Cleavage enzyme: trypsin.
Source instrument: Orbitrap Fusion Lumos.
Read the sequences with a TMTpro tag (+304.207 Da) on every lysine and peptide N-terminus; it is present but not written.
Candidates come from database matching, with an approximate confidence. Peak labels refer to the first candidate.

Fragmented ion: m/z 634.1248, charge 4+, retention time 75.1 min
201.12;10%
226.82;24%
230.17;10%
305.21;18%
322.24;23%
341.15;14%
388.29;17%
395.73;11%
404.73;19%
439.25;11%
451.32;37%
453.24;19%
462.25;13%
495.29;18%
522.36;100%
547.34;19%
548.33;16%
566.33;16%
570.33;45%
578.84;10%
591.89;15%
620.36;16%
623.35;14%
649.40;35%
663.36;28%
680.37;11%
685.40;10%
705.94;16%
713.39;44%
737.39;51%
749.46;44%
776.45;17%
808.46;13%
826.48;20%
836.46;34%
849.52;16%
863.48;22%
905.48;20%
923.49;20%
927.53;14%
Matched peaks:
451.32 → y1+
522.36 → y2+
591.89 → y5++
649.40 → y6++
705.94 → y7++
749.46 → y8++
849.52 → y10++
495.29 → b1+
623.35 → b2+
680.37 → b3+
737.39 → b4+
836.46 → b5+
923.49 → b6+
905.48 → b6-H2O+
808.46 → a5+
201.12 → internal SL
548.33 → internal DK
663.36 → internal DKD
776.45 → internal LDKD
305.21 → cleaved tag
Possible sequences: {"W[+3.9949]QGGVSLSLDKDIAK": 0.90}
Molecular formula: C95[13C]21H192N22[15N]6O33
Theoretical neutral mass: 2532.4733 Da
Explained intensity: 59%
Cleavages seen: 12 of 14
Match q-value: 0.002
Protein match: Uncharacterized protein (Bd2005, Q6MLK3)
Position in protein: 214-228
Species: Bdellovibrio bacteriovorus
Observed mass: 2532.470 Da
Residues whose order the peaks leave open: K11-I13